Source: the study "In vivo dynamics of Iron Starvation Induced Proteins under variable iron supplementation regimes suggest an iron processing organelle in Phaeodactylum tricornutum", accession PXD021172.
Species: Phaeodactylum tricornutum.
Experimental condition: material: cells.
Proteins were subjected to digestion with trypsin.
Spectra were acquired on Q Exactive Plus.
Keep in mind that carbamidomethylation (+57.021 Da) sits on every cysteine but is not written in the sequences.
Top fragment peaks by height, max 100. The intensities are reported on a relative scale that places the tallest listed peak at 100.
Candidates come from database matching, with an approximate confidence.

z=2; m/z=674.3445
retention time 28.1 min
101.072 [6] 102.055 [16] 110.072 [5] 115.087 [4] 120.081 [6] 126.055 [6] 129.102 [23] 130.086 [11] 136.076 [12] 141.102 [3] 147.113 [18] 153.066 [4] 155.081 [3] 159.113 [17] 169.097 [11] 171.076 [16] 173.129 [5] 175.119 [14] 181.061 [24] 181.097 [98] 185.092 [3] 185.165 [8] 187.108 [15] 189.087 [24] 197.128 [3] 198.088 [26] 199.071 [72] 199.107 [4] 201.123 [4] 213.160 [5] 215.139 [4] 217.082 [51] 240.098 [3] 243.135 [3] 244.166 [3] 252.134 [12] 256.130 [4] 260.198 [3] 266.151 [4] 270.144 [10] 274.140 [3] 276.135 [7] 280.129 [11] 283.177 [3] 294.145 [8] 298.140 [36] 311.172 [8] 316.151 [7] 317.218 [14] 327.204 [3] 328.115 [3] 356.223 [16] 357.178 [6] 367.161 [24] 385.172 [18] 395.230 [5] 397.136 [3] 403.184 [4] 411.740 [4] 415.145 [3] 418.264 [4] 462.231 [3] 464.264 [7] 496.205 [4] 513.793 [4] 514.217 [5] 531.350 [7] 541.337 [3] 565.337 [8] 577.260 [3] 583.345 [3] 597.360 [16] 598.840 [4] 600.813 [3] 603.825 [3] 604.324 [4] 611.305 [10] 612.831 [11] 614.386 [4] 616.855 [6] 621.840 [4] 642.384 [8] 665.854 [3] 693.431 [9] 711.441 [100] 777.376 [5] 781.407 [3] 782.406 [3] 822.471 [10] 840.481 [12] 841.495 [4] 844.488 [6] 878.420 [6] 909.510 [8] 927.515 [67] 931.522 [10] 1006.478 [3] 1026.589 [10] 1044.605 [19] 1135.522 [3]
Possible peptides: {"VLEQTSLDETGR": 0.90}
Mods: none; Formula: C55H94N16O23; Calculated mass: 1346.6678 Da; Explained intensity: 6%; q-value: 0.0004; Protein: Galactosyl transferase (PHATRDRAFT_46140, B7G071); Order not shown by the fragments: V1-L2, S6-L7, E9-G11
Interpreted peaks: 175.119 is y1; 462.231 is y4; 577.260 is y5; 777.376 is y7; 878.420 is y8; 1006.478 is y9; 1135.522 is y10; 213.160 is b2; 185.165 is a2; 101.072 is immonium Q; 102.055 is immonium E